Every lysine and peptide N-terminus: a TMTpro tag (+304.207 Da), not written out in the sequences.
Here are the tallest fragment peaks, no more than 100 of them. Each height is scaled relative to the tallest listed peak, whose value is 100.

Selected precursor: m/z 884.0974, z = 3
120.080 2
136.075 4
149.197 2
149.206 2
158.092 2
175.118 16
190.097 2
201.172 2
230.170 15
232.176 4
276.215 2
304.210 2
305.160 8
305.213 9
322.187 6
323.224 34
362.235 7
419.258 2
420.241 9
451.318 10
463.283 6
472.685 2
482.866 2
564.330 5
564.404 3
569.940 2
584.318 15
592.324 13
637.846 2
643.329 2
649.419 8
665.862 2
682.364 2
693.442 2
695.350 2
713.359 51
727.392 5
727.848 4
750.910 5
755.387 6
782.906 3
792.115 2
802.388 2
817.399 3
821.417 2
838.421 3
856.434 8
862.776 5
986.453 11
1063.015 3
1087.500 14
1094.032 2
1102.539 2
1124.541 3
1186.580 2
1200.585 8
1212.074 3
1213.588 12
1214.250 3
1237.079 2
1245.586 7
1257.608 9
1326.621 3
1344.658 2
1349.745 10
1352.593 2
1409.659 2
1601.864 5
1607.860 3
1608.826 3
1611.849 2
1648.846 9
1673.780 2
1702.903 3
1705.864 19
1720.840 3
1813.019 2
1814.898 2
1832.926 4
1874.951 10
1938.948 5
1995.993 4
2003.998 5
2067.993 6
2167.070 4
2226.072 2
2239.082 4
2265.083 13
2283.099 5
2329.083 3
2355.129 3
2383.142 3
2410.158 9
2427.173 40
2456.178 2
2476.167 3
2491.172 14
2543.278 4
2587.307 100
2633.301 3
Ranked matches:
#1 FRGTEYTM[Oxidation]SGLTTGDEYVFR: 0.90
Precursor error: -0.1 ppm; Bond coverage: 8 of 19; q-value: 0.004; Measured neutral mass: 2649.270 Da; Order taken from the database: F1-S9, T13-D15, Y17-V18
Annotated peaks: 120.080 (imm F) | 136.075 (imm Y) | 158.092 (y1-NH3) | 175.118 (y1) | 305.160 (y2-NH3) | 305.213 (cleaved tag) | 322.187 (y2) | 584.318 (y4) | 695.350 (y5-H2O) | 713.359 (y5) | 986.453 (y8) | 1087.500 (y9) | 1200.585 (y10) | 1257.608 (y11) | 1326.621 (y12-H2O) | 2265.083 (b18-CH4SO) | 2329.083 (b18) | 2476.167 (b19)

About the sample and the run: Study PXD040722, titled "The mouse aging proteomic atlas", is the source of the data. The sample was prepared from Mus musculus. Sample details: strain: C57BL/6J; genotype: wild type; mixed in run: ages 6, 15, 24 and 30 months. Enzyme used for proteolysis: trypsin. Note that the instrument was Orbitrap Fusion Lumos.